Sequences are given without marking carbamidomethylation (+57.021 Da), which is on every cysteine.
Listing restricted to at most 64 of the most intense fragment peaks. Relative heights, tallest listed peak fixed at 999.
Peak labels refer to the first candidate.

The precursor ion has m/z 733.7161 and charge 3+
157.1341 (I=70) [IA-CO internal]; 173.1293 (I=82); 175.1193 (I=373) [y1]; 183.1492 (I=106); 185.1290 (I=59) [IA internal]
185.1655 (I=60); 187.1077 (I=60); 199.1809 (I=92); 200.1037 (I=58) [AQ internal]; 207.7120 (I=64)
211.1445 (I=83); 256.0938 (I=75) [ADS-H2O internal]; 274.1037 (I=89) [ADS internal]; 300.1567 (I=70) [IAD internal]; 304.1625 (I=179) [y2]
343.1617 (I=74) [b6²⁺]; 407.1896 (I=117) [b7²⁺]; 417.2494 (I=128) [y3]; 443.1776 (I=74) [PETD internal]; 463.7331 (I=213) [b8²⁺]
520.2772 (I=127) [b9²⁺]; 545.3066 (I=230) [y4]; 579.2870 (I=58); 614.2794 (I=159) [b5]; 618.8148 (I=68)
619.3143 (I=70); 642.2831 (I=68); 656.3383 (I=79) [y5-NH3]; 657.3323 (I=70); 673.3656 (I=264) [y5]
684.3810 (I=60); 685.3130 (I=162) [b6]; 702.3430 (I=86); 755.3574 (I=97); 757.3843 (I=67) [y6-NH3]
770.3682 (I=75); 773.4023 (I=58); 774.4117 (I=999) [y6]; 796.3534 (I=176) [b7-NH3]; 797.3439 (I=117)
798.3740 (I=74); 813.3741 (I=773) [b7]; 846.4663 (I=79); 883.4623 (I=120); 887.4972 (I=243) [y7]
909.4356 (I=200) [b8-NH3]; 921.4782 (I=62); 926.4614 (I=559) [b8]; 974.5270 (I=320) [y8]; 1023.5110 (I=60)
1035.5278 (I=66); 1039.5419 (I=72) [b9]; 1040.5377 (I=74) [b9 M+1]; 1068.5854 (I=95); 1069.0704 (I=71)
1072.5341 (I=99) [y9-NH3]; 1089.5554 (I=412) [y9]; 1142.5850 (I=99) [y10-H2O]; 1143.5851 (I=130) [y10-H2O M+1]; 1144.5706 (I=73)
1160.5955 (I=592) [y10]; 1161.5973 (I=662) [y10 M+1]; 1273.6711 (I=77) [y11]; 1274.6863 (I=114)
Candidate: [+43.0058]-KPETDAQLIADSITQQLER (confidence 0.70) or K[+43.0058]PETDAQLIADSITQQLER (confidence 0.15) or none of these (confidence 0.15)
The peaks do not settle the modification site.
Measured neutral mass: 2198.126 Da

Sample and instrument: Organism(s): Burkholderia sp. H5.7(2011). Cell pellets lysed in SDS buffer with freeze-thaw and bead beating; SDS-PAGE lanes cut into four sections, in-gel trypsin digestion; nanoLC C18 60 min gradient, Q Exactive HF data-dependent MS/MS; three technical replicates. Conditions of this sample: strain: SRS-46; genome: SAMN08567954; material: cells; treatment: untreated (no uranium); dose: 0 µM uranium; time: 1 day; medium: 4 M medium with 0.04% yeast extract. The digesting enzyme was trypsin.